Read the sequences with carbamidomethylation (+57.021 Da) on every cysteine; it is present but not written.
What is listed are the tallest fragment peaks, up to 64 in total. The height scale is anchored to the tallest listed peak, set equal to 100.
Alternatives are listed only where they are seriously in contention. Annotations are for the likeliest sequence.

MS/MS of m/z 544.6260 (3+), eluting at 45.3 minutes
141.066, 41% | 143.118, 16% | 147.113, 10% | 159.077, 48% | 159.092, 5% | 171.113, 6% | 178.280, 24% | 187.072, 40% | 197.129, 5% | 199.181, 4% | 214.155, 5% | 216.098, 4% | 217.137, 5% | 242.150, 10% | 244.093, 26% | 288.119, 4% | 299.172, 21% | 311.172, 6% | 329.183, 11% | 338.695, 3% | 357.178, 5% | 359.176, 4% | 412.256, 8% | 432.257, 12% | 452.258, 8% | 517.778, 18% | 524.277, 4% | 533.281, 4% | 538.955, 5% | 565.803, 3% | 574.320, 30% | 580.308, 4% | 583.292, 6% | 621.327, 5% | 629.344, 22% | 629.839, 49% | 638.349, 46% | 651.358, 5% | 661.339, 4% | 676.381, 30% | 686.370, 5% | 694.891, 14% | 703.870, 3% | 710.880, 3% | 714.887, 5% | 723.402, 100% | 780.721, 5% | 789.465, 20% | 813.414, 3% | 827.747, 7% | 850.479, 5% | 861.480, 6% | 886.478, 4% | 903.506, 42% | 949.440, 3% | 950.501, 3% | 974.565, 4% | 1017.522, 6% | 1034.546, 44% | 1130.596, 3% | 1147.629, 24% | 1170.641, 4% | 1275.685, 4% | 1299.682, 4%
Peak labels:
m/z 147.113: y1 +K
m/z 432.257: y3 +RE
m/z 676.381: y5 +ML
m/z 338.695: y5^2+
m/z 789.465: y6 +L
m/z 903.506: y7 +N
m/z 452.258: y7^2+
m/z 1034.546: y8 +M
m/z 517.778: y8^2+
m/z 1147.629: y9 +L
m/z 574.320: y9^2+
m/z 1275.685: y10 +Q
m/z 638.349: y10^2+
m/z 694.891: y11^2+ +L
m/z 723.402: y12^2+ +G
m/z 187.072: b2 +GE
m/z 244.093: b3 +G
m/z 357.178: b4 +L
m/z 886.478: y7-17
m/z 1017.522: y8-17
m/z 1130.596: y9-17
m/z 565.803: y9-17^2+
m/z 629.344: y10-18^2+
m/z 629.839: y10-17^2+
m/z 714.887: y12-17^2+
m/z 580.308: b6-18
m/z 159.077: a2
m/z 216.098: a3
m/z 329.183: a4
m/z 538.955: prec-17^3+
m/z 143.118: int GL-28
m/z 171.113: int GL
m/z 214.155: int LQ-28
m/z 242.150: int LQ
m/z 299.172: int GLQ
m/z 359.176: int LMN
m/z 412.256: int GLQL
Proposed peptide: GEGLQLMNLMLREK
Est. probability: 0.99
Not ruled out: none
Chemical formula: C69H122N20O21S2; Calculated monoisotopic mass: 1630.8535 Da; Mass error: +1.6 ppm; Cleavages seen: 10 of 13; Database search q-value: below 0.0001; Residues the ladder does not order: G1-E2, M10-L11, R12-E13

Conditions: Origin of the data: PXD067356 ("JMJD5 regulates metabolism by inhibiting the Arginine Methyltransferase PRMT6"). The study covers Homo sapiens and Mus musculus. Recorded for this sample: genotype: JMJD5 wild type. Proteolysis: trypsin. Instrument: Orbitrap Fusion Lumos, HCD.